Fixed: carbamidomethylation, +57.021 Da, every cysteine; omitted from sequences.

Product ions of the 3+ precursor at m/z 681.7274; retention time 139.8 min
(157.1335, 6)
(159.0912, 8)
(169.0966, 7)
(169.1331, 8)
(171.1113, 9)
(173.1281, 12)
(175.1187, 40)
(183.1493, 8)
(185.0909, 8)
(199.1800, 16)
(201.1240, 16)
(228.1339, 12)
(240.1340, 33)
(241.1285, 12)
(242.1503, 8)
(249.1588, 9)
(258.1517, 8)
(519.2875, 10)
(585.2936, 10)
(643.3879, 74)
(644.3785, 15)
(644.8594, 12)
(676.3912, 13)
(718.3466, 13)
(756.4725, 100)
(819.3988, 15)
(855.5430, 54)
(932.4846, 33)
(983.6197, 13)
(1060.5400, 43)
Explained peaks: 175.1187 = y1 +R; 643.3879 = y6; 756.4725 = y7 +L; 855.5430 = y8 +V; 258.1517 = b2 +TR; 718.3466 = b6; 819.3988 = b7 +T; 932.4846 = b8 +L; 1060.5400 = b9 +Q; 241.1285 = b2-NH3; 171.1113 = int(LG); 228.1339 = int(LGG); 242.1503 = int(LQ)
Peptide: TRPFSETLQKVLGGLIQR (0.99)
Formula: C91H155N27O26 | Explained intensity: 67% | Measured neutral mass: 2042.160 Da

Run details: The proteins had been digested by trypsin. Source instrument: Q Exactive.